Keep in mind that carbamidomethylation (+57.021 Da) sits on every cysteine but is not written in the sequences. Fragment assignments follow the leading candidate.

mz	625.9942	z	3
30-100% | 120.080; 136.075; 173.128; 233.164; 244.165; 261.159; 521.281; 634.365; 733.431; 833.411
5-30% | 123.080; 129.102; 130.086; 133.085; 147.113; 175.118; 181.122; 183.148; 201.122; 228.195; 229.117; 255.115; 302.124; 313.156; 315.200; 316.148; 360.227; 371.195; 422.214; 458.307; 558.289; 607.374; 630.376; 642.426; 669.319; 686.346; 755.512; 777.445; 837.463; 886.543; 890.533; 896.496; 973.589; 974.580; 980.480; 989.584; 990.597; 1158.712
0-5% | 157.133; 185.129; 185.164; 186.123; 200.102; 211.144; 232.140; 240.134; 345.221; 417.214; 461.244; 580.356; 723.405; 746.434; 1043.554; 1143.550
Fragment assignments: imm. F = 120.080, b6+ = 733.431, b4+ = 521.281, imm. Y = 136.075, b5+ = 634.365, y7+ = 833.411, y2+ = 244.165, y6+ = 686.346, b7+ = 896.496, b3+ = 422.214, y5+ = 558.289, y6-NH3+ = 669.319, y8+ = 980.480, a1+ = 129.102, y1+ = 147.113, y3+ = 315.200, y1-NH3+ = 130.086, y7++ = 417.214, b8+ = 1043.554, y9+ = 1143.550
ID: [Carbamyl]-LQHVLVYFFQNEAPK
Estimated probability: 99%
Mods: carbamylation on the N-terminus
Chemical formula: C89H130N22O23
Matched intensity: 53%
Cleavages seen: 11 of 14
Protein: Ubiquitin carboxyl-terminal hydrolase 28 (USP28, Q96RU2)
Residues: 825-839
Observed mass: 1874.961 Da

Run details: The sample derives from Homo sapiens. Protease: trypsin. Frag. method: HCD.